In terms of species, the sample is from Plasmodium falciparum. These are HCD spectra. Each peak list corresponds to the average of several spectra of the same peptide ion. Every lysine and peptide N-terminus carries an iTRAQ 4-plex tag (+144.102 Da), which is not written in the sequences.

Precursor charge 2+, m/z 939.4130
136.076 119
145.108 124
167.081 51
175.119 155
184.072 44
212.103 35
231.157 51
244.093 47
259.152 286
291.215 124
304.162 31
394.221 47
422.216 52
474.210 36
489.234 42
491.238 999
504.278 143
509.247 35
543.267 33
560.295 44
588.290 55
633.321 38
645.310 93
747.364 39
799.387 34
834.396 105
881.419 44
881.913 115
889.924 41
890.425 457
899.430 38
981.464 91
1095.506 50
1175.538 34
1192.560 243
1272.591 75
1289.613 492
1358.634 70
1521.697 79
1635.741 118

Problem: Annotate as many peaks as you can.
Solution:
- imm. Y, 136.076
- whole tag, 145.108
- y1, 175.119
- PN internal, 212.103
- a1, 231.157
- NE internal, 244.093
- b1, 259.152
- y2, 304.162
- a2, 394.221
- b2, 422.216
- y8²⁺, 491.238
- y4, 504.278
- b4-H3PO4, 588.290
- y5, 633.321
- y11²⁺, 645.310
- y6, 747.364
- b6-H3PO4, 799.387
- y7, 834.396
- precursor-H3PO4²⁺, 890.425
- y8, 981.464
- y9, 1095.506
- y10-NH3, 1175.538
- y10, 1192.560
- y11-NH3, 1272.591
- y11, 1289.613
- y12-H3PO4, 1358.634
- y13-H3PO4, 1521.697

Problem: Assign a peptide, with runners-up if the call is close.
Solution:
- NYS[Phospho]PPNFSNESIER (0.99)

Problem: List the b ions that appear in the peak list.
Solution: b1 and b2.

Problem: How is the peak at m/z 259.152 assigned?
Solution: The peak at m/z 259.152 is b1: the first residue (N), charge 1+.